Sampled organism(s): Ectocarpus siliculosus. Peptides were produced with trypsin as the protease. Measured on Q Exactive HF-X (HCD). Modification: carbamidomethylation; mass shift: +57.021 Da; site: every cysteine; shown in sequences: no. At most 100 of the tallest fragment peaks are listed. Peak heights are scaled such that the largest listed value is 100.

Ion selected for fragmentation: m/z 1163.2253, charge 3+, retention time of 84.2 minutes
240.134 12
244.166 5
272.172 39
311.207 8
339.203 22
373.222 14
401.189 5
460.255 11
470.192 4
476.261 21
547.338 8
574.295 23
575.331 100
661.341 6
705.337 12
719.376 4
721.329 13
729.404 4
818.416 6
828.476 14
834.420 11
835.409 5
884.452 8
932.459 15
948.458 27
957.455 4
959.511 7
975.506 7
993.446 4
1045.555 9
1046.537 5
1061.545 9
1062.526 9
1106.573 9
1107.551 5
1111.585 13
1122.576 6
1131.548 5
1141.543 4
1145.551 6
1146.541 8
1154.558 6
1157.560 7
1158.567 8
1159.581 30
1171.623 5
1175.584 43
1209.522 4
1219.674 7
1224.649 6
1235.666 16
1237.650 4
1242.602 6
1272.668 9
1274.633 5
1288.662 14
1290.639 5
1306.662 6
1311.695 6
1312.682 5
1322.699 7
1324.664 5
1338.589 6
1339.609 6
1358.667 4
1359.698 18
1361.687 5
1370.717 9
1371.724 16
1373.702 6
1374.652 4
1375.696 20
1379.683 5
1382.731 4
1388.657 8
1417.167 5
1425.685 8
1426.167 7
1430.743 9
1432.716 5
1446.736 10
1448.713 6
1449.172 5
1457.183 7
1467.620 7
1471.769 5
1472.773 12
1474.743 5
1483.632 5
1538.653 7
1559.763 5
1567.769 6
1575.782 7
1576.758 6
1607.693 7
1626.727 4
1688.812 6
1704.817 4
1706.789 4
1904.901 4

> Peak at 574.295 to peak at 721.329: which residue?
A gap of 147.034 fits methionine (M) with oxidation, residue mass 147.035.

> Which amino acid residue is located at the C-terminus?
Arginine, i.e. R.

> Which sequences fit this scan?
HVPAAVPGVM(ox)FLSGGMSEEEASINLNLM(ox)NSTPR
Certainty: 0.95

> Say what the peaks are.
internal PAA: 240.13
y2: 272.17
internal VPAA: 339.20
y3: 373.22
y4: 460.26
b5: 476.26
a6: 547.34
y5: 574.30
b6: 575.33
internal PGVM(ox)FL: 661.34
y6: 721.33
b8: 729.40
b9: 828.48
y7: 834.42
y8: 948.46
b10: 975.51
y9: 1061.55
y10-CH4SO: 1111.59
b11: 1122.58
parent-NH3³⁺: 1157.56
y10-NH3: 1158.57
y10: 1175.58
b12: 1235.67
y11: 1288.66
y12-CH4SO: 1311.70
b13: 1322.70
y12-NH3: 1358.67
b14-H2O: 1361.69
y12: 1375.70
y13-CH4SO: 1382.73
y13: 1446.74
b28-H2O²⁺: 1448.71
b28-NH3²⁺: 1449.17
y27²⁺: 1457.18
b16: 1567.77
y14: 1575.78
y15: 1704.82

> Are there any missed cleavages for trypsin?
Count: 0.

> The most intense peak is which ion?
m/z 575.331 = b6; the first 6 residues (HVPAAV), charge 1+.

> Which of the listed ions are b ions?
b5, b6, b8, b9, b10, b11, b12, b13 and b16.

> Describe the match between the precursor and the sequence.
The calculated value is m/z 1163.2267, and the resulting error is -1.2 ppm.